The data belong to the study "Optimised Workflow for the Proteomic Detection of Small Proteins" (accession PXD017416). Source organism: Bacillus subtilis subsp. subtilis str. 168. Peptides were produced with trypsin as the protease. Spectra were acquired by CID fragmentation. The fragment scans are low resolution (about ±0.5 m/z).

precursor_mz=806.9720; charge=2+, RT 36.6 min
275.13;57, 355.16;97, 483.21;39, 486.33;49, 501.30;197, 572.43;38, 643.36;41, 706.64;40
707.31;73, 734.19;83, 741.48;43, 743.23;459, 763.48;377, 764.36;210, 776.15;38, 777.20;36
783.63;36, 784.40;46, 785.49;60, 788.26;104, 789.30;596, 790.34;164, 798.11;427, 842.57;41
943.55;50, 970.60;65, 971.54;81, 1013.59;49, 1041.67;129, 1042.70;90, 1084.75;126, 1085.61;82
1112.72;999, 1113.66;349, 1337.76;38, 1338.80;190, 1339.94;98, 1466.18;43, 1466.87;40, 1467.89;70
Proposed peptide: ISLSIRATQAAPEKK
Conf.: very strong, 99%
Runners-up: -
Calculated mass: 1611.9308 Da
Explained intensity: 55%
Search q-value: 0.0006
Protein: General stress protein 13 (yugI, P80870)
Residues: 72-86
Taxon: Bacillus subtilis
Order taken from the database: I1-R6, P12-E13
Peak assignments: {"y2": 275.13, "y4": 501.30, "y5": 572.43, "y6": 643.36, "y9": 943.55, "b7": 741.48, "b8": 842.57, "b9": 970.60, "b10": 1041.67, "b11": 1112.72, "b13": 1338.80, "b14": 1466.87, "b14++": 734.19, "y4-H2O": 483.21, "a5": 486.33, "a10": 1013.59, "a11": 1084.75, "precursor-H2O++": 798.11, "b10 iso1": 1042.70, "b11 iso1": 1113.66, "b13 iso1": 1339.94}